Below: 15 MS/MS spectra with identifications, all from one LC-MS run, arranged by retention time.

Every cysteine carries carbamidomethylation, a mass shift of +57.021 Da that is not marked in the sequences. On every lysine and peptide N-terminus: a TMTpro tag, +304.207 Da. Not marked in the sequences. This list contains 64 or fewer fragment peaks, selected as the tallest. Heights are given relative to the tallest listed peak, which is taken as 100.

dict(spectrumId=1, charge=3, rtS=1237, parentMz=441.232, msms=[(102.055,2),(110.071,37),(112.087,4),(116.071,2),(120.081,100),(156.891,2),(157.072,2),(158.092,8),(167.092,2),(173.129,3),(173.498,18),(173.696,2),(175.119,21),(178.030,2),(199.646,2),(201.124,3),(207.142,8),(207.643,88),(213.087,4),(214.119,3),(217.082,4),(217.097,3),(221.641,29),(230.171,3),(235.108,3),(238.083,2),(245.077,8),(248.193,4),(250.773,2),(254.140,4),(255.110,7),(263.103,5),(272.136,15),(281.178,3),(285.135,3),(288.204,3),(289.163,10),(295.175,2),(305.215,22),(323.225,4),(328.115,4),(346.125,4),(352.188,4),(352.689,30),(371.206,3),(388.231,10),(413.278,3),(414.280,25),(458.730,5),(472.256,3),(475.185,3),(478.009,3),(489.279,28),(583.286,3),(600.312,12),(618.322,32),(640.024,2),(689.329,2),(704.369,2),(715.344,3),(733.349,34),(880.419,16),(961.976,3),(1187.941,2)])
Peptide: HFDETVNR
Match confidence: high
Also possible: none close
PTMs: only the fixed ones; Explained intensity: 71%; Species: Mus musculus
Fragment matches:
- 102.055: immonium E
- 110.071: immonium H
- 112.087: immonium R-17
- 120.081: immonium F
- 158.092: y1-17
- 173.129: internal-TV-28
- 175.119: y1
- 201.124: internal-TV
- 214.119: internal-VN
- 217.082: internal-DE-28
- 221.641: b1^2
- 235.108: internal-FD-28
- 245.077: internal-DE
- 263.103: internal-FD
- 272.136: y2-17
- 289.163: y2
- 295.175: b2^2
- 305.215: tag ion
- 328.115: internal-DET-18
- 346.125: internal-DET
- 352.689: b3^2
- 371.206: y3-17
- 388.231: y3
- 414.280: a1
- 458.730: b5-18^2
- 472.256: y4-17
- 489.279: y4
- 600.312: y5-18
- 618.322: y5
- 704.369: b3
- 715.344: y6-18
- 733.349: y6
- 880.419: y7

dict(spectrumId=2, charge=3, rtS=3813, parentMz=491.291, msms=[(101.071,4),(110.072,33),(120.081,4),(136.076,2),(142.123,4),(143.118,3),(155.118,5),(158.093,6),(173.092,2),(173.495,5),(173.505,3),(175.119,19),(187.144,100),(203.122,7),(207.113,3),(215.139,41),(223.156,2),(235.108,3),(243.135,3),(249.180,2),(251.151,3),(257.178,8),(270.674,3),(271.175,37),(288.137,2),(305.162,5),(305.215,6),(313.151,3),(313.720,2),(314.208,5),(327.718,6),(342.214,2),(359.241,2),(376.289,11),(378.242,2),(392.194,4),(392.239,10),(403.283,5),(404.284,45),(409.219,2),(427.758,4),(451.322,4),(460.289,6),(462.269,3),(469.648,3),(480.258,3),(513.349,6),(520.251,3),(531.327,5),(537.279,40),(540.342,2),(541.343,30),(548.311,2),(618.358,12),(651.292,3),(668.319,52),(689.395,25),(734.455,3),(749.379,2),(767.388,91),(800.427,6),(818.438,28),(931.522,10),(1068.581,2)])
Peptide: VHLEASATALR
Match confidence: high
Also possible: none close
PTMs: only the fixed ones; Explained intensity: 48%; Species: Mus musculus
Fragment matches:
- 110.072: immonium H
- 158.093: y1-17
- 173.092: internal-AT
- 175.119: y1
- 215.139: internal-LE-28
- 223.156: internal-HL-28
- 243.135: internal-LE
- 251.151: internal-HL
- 271.175: b2^2
- 305.215: tag ion
- 327.718: b3^2
- 342.214: y3-17
- 359.241: y3
- 376.289: a1
- 392.239: b4^2
- 404.284: b1
- 427.758: b5^2
- 460.289: y4
- 462.269: b6-18^2
- 513.349: a2
- 531.327: y5
- 541.343: b2
- 548.311: b8-18^2
- 618.358: y6
- 689.395: y7
- 800.427: y8-18
- 818.438: y8
- 931.522: y9
- 1068.581: y10

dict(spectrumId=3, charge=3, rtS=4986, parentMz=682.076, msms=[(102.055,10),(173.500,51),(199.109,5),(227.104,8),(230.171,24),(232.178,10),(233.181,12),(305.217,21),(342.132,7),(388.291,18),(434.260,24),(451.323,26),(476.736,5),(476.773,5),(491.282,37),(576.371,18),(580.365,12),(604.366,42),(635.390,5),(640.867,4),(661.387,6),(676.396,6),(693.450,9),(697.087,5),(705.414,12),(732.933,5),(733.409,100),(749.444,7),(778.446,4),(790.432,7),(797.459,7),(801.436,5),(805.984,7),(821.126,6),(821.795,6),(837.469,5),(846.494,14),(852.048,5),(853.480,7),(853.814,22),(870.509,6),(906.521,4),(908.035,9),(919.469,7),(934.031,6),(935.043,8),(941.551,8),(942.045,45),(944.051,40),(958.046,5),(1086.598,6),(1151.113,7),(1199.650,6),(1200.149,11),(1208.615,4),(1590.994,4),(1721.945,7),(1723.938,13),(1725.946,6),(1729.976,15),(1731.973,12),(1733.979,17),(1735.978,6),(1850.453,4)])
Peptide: ELNEEKLEK
Match confidence: fairly high
Also possible: none close
PTMs: only the fixed ones; Explained intensity: 18%; Species: Mus musculus
Fragment matches:
- 102.055: immonium E
- 305.217: tag ion
- 434.260: b1
- 451.323: y1
- 580.365: y2
- 661.387: b3
- 676.396: b6^2
- 693.450: y3
- 732.933: b7^2
- 749.444: y7^2
- 790.432: b4
- 797.459: b8^2
- 805.984: y8^2
- 919.469: b5

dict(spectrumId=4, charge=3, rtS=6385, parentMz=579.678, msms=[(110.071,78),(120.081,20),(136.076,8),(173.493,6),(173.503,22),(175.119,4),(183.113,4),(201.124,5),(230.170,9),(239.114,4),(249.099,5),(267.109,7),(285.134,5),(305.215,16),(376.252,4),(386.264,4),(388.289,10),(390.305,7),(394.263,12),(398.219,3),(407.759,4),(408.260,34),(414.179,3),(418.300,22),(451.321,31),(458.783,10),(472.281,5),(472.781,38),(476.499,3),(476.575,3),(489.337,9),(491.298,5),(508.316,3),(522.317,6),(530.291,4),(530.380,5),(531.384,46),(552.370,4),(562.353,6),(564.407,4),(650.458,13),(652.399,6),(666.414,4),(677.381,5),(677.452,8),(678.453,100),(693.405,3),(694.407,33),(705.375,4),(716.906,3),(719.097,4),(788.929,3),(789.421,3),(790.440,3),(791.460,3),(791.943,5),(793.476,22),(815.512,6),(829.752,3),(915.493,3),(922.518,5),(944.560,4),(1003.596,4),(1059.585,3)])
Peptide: ILFHEVNEK
Match confidence: high
Also possible: none close
PTMs: only the fixed ones; Explained intensity: 72%; Species: Mus musculus
Fragment matches:
- 110.071: immonium H
- 120.081: immonium F
- 239.114: internal-HE-28
- 249.099: internal-HE-18
- 267.109: internal-HE
- 285.134: internal-FH
- 305.215: tag ion
- 390.305: a1
- 398.219: internal-LFH
- 408.260: b4^2
- 414.179: internal-FHE
- 418.300: b1
- 451.321: y1
- 472.781: b5^2
- 522.317: b6^2
- 530.291: y6^2
- 531.384: b2
- 562.353: y2-18
- 650.458: a3
- 677.381: y3-17
- 678.453: b3
- 694.407: y3
- 793.476: y4
- 815.512: b4
- 922.518: y5
- 944.560: b5
- 1059.585: y6

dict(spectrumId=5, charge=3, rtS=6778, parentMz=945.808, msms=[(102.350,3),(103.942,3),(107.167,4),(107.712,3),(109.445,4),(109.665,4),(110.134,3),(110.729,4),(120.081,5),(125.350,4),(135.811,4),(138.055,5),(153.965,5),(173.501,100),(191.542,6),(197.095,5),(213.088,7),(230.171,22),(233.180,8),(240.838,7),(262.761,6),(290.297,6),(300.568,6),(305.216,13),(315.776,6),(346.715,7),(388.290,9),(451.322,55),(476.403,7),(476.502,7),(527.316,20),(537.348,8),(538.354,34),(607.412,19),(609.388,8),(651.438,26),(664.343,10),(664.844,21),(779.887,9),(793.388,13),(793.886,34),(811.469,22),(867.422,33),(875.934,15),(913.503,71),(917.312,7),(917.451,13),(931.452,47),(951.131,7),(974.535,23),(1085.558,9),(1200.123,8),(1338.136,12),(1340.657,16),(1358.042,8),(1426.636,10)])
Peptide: SKNDCDEEFQYCLSK
Match confidence: high
Also possible: none close
PTMs: only the fixed ones; Explained intensity: 41%; Species: Mus musculus
Fragment matches:
- 120.081: immonium F
- 305.216: tag ion
- 451.322: y1
- 527.316: b4^2
- 538.354: y2
- 651.438: y3
- 664.844: b6^2
- 793.886: b8^2
- 811.469: y4
- 867.422: b9^2
- 931.452: b10^2
- 974.535: y5
- 1085.558: y6-17

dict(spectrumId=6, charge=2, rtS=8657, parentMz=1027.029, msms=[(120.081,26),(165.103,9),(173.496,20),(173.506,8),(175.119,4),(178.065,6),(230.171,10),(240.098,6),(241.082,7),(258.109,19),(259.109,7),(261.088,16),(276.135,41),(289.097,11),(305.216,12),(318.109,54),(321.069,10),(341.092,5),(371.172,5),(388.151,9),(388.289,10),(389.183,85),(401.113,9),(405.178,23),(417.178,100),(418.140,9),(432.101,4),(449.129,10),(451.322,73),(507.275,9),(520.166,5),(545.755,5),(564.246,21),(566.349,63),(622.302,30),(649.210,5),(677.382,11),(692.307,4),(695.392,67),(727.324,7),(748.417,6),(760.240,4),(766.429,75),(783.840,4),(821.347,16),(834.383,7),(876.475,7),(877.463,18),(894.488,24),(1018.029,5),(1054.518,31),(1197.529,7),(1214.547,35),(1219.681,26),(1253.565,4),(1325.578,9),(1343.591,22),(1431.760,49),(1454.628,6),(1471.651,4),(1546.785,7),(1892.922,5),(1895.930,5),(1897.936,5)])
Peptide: SDDPDQQYLILNTAR
Match confidence: fairly high
Also possible: none close
PTMs: only the fixed ones; Explained intensity: 13%; Species: Mus musculus
Fragment matches:
- 175.119: y1
- 305.216: tag ion
- 507.275: b2
- 622.302: b3
- 834.383: b5
- 1018.029: prec-18^2
- 1219.681: y10
- 1253.565: b8
- 1431.760: y12
- 1546.785: y13

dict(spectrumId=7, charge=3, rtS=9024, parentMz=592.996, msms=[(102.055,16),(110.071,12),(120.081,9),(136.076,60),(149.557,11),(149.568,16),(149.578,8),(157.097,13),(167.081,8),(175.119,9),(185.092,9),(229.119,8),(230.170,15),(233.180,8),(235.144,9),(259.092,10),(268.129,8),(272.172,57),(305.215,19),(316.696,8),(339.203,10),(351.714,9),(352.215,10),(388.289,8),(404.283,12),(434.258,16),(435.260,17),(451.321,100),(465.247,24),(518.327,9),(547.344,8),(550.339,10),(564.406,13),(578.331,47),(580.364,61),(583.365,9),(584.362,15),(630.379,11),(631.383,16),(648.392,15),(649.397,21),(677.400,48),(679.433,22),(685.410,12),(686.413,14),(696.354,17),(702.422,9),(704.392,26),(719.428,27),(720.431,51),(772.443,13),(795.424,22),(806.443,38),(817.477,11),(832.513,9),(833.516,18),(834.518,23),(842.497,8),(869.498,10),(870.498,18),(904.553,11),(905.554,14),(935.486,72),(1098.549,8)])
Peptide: CLVEEYVEK
Match confidence: high
Also possible: none close
PTMs: only the fixed ones; Explained intensity: 44%; Species: Mus musculus
Fragment matches:
- 102.055: immonium E
- 136.076: immonium Y
- 229.119: internal-VE
- 259.092: internal-EE
- 305.215: tag ion
- 451.321: y1
- 465.247: b1
- 550.339: a2
- 578.331: b2
- 580.364: y2
- 677.400: b3
- 679.433: y3
- 806.443: b4
- 842.497: y4
- 935.486: b5
- 1098.549: b6

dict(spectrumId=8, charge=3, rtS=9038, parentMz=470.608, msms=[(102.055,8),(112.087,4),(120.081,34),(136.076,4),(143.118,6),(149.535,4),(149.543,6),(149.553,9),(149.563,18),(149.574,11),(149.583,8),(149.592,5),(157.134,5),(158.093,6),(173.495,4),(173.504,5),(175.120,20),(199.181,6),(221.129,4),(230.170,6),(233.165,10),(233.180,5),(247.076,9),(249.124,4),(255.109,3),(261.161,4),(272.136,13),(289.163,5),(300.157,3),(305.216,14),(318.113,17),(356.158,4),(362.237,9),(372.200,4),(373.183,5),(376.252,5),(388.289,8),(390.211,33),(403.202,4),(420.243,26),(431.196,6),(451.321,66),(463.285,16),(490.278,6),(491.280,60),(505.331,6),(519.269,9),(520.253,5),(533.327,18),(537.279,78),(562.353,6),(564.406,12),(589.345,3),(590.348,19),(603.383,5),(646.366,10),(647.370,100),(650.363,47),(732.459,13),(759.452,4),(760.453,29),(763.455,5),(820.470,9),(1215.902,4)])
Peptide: GEVGLLFTNR
Match confidence: high
Also possible: none close
PTMs: only the fixed ones; Explained intensity: 64%
Fragment matches:
- 102.055: immonium E
- 112.087: immonium R-17
- 120.081: immonium F
- 158.093: y1-17
- 175.120: y1
- 221.129: internal-FT-28
- 233.165: internal-LF-28
- 249.124: internal-FT
- 261.161: internal-LF
- 272.136: y2-17
- 289.163: y2
- 305.216: tag ion
- 362.237: b1
- 372.200: y3-18
- 373.183: y3-17
- 390.211: y3
- 463.285: a2
- 491.280: b2
- 519.269: y4-18
- 520.253: y4-17
- 537.279: y4
- 562.353: a3
- 590.348: b3
- 647.370: b4
- 650.363: y5
- 732.459: a5
- 760.453: b5
- 763.455: y6
- 820.470: y7

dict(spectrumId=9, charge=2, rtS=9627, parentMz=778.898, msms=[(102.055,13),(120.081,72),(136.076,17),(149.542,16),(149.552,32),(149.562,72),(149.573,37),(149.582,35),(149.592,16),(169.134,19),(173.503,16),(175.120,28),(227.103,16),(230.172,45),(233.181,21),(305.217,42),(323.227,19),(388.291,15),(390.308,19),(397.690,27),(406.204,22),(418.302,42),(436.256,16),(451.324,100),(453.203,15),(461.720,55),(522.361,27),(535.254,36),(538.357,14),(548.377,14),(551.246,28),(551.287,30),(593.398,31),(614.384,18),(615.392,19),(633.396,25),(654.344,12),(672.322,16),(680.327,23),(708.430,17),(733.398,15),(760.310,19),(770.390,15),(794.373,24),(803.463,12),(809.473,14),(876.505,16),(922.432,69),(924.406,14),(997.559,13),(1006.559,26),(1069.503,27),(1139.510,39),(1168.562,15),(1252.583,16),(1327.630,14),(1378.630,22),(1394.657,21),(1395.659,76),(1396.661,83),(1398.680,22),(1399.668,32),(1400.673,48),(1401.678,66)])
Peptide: LTNFPEMMNR
Match confidence: fairly high
Also possible: none close
PTMs: only the fixed ones; Explained intensity: 21%; Species: Mus musculus
Fragment matches:
- 102.055: immonium E
- 120.081: immonium F
- 175.120: y1
- 305.217: tag ion
- 390.308: a1
- 418.302: b1
- 551.246: y4
- 633.396: b3
- 760.310: y6-17
- 770.390: prec-17^2
- 924.406: y7
- 1006.559: b6
- 1139.510: y9

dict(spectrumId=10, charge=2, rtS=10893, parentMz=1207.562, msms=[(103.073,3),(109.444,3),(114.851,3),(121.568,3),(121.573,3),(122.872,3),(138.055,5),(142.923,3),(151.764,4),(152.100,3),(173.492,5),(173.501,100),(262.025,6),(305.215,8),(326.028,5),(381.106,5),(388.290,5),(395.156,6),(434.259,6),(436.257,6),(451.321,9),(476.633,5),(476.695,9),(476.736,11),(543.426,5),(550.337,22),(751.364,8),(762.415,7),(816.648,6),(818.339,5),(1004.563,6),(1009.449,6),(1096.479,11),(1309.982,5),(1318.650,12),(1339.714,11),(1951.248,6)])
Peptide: MAEDEESPGELCPDVLYR
Match confidence: fairly high
Also possible: none close
PTMs: only the fixed ones; Explained intensity: 24%; Species: Mus musculus
Fragment matches:
- 305.215: tag ion
- 436.257: b1
- 550.337: y4
- 751.364: b4
- 762.415: y6
- 1009.449: b6
- 1096.479: b7
- 1318.650: y11

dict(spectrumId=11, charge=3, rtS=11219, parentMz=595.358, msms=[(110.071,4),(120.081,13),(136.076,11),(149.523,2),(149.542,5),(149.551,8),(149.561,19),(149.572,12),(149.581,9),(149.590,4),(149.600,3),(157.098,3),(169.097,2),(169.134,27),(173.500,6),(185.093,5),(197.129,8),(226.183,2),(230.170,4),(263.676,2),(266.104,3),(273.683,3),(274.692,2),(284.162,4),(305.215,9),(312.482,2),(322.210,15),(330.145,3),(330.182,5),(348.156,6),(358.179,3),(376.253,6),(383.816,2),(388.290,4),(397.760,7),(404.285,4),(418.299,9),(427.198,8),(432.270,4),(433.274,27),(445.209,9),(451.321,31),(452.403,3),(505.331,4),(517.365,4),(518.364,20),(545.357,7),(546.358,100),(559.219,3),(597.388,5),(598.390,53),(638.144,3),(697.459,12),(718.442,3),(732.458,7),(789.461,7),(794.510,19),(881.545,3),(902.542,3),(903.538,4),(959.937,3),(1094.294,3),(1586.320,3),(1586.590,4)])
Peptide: AGLPPYSPVFK
Match confidence: high
Also possible: none close
PTMs: only the fixed ones; Explained intensity: 65%; Species: Mus musculus
Fragment matches:
- 120.081: immonium F
- 136.076: immonium Y
- 157.098: internal-SP-28
- 169.134: internal-PV-28
- 185.093: internal-SP
- 197.129: internal-PV
- 284.162: internal-SPV
- 305.215: tag ion
- 330.145: internal-PYS-18
- 348.156: internal-PYS
- 358.179: internal-PPY
- 376.253: b1
- 397.760: y4^2
- 432.270: y5-18^2
- 433.274: b2
- 445.209: internal-PPYS
- 451.321: y1
- 518.364: a3
- 546.358: b3
- 598.390: y2
- 697.459: y3
- 794.510: y4
- 881.545: y5

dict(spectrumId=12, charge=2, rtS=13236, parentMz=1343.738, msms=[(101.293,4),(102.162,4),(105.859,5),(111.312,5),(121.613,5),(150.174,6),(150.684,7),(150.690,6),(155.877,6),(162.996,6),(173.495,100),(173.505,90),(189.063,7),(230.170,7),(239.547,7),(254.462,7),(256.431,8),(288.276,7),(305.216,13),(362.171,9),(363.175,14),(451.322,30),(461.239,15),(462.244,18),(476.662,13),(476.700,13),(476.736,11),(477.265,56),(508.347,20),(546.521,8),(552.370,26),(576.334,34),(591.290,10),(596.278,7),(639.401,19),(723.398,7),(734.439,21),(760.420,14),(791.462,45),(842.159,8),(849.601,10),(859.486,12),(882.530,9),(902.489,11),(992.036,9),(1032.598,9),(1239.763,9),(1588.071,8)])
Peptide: GDVPSVGLEGPNIDLQGPEGK
Match confidence: fairly high
Also possible: none close
PTMs: only the fixed ones; Explained intensity: 34%; Species: Mus musculus
Fragment matches:
- 305.216: tag ion
- 451.322: y1
- 477.265: b2
- 508.347: y2
- 576.334: b3
- 734.439: y4
- 760.420: b5
- 791.462: y5
- 859.486: b6
- 902.489: y6-17
- 1032.598: y7

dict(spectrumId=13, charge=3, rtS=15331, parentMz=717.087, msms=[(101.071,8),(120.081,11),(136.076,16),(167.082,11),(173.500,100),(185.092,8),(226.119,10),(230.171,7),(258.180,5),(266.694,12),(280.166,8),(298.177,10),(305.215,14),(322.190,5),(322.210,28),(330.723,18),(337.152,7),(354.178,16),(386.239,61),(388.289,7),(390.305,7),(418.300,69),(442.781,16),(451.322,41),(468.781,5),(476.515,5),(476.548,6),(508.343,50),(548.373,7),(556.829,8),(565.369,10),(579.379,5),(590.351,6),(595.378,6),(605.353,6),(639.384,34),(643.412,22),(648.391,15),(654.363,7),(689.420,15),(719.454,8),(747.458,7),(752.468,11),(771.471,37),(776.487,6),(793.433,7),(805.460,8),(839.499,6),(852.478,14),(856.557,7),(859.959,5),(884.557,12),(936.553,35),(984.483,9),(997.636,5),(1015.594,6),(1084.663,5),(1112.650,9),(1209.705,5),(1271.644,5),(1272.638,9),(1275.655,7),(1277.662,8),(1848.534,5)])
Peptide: LPQQLLSEPSLMGK
Match confidence: high
Also possible: none close
PTMs: only the fixed ones; Explained intensity: 43%; Species: Mus musculus
Fragment matches:
- 101.071: immonium Q
- 280.166: internal-PSL-18
- 298.177: internal-PSL
- 305.215: tag ion
- 354.178: internal-PQQ
- 390.305: a1
- 418.300: b1
- 451.322: y1
- 468.781: y6^2
- 508.343: y2
- 639.384: y3
- 643.412: b3
- 752.468: y4
- 771.471: b4
- 839.499: y5
- 856.557: a5
- 884.557: b5
- 936.553: y6
- 997.636: b6
- 1084.663: b7

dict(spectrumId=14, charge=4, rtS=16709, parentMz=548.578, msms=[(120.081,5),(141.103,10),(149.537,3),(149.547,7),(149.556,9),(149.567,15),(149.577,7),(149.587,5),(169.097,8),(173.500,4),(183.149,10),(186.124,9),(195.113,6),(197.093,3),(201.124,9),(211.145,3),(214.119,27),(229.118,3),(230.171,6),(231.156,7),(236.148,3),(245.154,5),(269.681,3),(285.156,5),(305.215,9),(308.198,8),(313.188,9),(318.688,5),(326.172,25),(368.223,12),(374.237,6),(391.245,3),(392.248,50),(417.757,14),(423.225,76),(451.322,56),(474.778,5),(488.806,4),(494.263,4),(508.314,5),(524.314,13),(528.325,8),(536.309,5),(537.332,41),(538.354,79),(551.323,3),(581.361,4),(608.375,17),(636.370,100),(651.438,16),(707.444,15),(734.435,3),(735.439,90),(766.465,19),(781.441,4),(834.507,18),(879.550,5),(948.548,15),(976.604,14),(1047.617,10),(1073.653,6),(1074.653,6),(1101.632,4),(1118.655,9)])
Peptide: SPFVVNVAPPLDLSK
Match confidence: high
Also possible: none close
PTMs: only the fixed ones; Explained intensity: 84%; Species: Mus musculus
Fragment matches:
- 120.081: immonium F
- 141.103: internal-AP-28
- 169.097: internal-AP
- 183.149: internal-PL-28
- 186.124: internal-VN-28
- 195.113: internal-PP
- 201.124: internal-LS
- 211.145: internal-PL
- 214.119: internal-VN
- 229.118: internal-LD
- 269.681: y2^2
- 285.156: internal-NVA
- 305.215: tag ion
- 308.198: internal-PPL
- 313.188: internal-VVN
- 326.172: internal-PLD
- 392.248: b1
- 423.225: internal-PPLD
- 451.322: y1
- 488.806: y6^2
- 528.325: y7-18^2
- 536.309: internal-PPLDL
- 537.332: y7^2
- 538.354: y2
- 608.375: a3
- 636.370: b3
- 651.438: y3
- 707.444: a4
- 735.439: b4
- 766.465: y4
- 834.507: b5
- 879.550: y5
- 948.548: b6
- 976.604: y6
- 1047.617: b7
- 1073.653: y7
- 1074.653: y7+i
- 1101.632: b8-17
- 1118.655: b8

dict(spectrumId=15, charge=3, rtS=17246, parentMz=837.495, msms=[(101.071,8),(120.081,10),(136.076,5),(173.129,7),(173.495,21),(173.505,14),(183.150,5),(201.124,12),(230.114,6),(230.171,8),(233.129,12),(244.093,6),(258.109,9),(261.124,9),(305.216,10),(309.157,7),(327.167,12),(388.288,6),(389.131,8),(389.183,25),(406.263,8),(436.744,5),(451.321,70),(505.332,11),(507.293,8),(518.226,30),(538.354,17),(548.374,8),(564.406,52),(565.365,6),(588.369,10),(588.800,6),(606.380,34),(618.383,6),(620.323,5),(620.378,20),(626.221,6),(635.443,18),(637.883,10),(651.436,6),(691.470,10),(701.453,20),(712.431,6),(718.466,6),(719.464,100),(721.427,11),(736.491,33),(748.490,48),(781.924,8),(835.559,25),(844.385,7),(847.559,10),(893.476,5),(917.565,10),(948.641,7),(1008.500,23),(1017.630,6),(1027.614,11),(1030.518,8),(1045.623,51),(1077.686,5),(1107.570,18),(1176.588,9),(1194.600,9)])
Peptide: TVTIPTQPYQEIVTALK
Match confidence: high
Also possible: none close
PTMs: only the fixed ones; Explained intensity: 64%; Species: Mus musculus
Fragment matches:
- 101.071: immonium Q
- 136.076: immonium Y
- 173.129: internal-VT-28
- 201.124: internal-VT
- 230.114: internal-TQ
- 233.129: internal-PY-28
- 258.109: internal-QE
- 261.124: internal-PY
- 305.216: tag ion
- 309.157: internal-PTQ-18
- 327.167: internal-PTQ
- 389.183: internal-QPY
- 406.263: b1
- 451.321: y1
- 505.332: b2
- 518.226: internal-PYQE
- 564.406: y2
- 588.369: b3-18
- 606.380: b3
- 635.443: y3
- 691.470: a4
- 701.453: b4-18
- 719.464: b4
- 736.491: y4
- 835.559: y5
- 917.565: b6
- 948.641: y6
- 1017.630: a7
- 1027.614: b7-18
- 1045.623: b7
- 1077.686: y7

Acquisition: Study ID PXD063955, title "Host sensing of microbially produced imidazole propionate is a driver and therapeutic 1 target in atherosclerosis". The sample derives from Mus musculus. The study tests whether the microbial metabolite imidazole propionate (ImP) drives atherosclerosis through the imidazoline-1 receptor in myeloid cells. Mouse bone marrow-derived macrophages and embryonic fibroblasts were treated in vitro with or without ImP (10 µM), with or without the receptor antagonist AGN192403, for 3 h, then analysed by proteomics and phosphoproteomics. enzyme=trypsin. The instrument in this experiment was Orbitrap Fusion; ions were fragmented by HCD.